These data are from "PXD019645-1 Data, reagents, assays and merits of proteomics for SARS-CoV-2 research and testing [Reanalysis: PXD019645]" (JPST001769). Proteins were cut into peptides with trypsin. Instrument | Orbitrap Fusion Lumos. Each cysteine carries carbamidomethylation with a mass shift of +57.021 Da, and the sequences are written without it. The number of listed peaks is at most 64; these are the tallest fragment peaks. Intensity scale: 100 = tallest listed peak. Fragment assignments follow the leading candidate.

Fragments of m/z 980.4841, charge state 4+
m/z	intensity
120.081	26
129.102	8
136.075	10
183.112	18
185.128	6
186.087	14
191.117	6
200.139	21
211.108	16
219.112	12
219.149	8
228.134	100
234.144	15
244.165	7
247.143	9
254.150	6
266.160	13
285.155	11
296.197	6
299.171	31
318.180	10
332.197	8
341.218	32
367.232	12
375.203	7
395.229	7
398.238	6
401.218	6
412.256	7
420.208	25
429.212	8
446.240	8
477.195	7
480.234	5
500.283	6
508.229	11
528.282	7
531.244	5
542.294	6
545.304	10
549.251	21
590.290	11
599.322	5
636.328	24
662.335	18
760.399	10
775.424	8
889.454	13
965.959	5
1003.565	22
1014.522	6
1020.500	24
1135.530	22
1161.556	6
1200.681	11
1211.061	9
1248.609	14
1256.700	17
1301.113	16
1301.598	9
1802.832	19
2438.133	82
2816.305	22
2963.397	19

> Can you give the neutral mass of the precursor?
Computed: 3917.907 Da. Method: (m/z − 1.00728) × 4.

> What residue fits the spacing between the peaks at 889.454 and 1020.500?
The gap is 131.046, which matches methionine (M), residue mass 131.040.

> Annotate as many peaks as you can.
m/z 234.14: y2
m/z 420.21: y4
m/z 549.25: y5
m/z 662.34: y6
m/z 775.42: y7
m/z 889.45: y8
m/z 1020.50: y9
m/z 1135.53: y10
m/z 1248.61: y11
m/z 1802.83: y16
m/z 965.96: y17^2+
m/z 2438.13: y21
m/z 1301.11: y22^2+
m/z 2816.31: y24
m/z 2963.40: y25
m/z 228.13: b2
m/z 341.22: b3
m/z 412.26: b4
m/z 129.10: y1-18
m/z 531.24: y5-18
m/z 1211.06: y21-17^2+
m/z 211.11: b2-17
m/z 395.23: b4-17
m/z 542.29: b5-17
m/z 200.14: a2
m/z 185.13: internal-LA
m/z 186.09: internal-AN
m/z 191.12: internal-AF-28
m/z 219.11: internal-AF
m/z 219.15: internal-FV-28
m/z 247.14: internal-FV
m/z 266.16: internal-HK
m/z 285.16: internal-VAN
m/z 299.17: internal-NLA
m/z 318.18: internal-AFV
m/z 332.20: internal-LAF
m/z 375.20: internal-NLF
m/z 398.24: internal-VANL
m/z 446.24: internal-NLAF
m/z 636.33: internal-PCLHK
m/z 120.08: imm F
m/z 136.08: imm Y

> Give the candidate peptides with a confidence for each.
LNLAFVANLFNTYPCLHKPNNNDIDMNLLEGESK (confidence 0.99)

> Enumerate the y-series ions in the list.
y2, y4, y5, y6, y7, y8, y9, y10, y11, y16, y17, y21, y22, y24 and y25.

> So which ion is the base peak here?
m/z 228.134 represents b2, namely the first 2 residues (LN), charge 1+.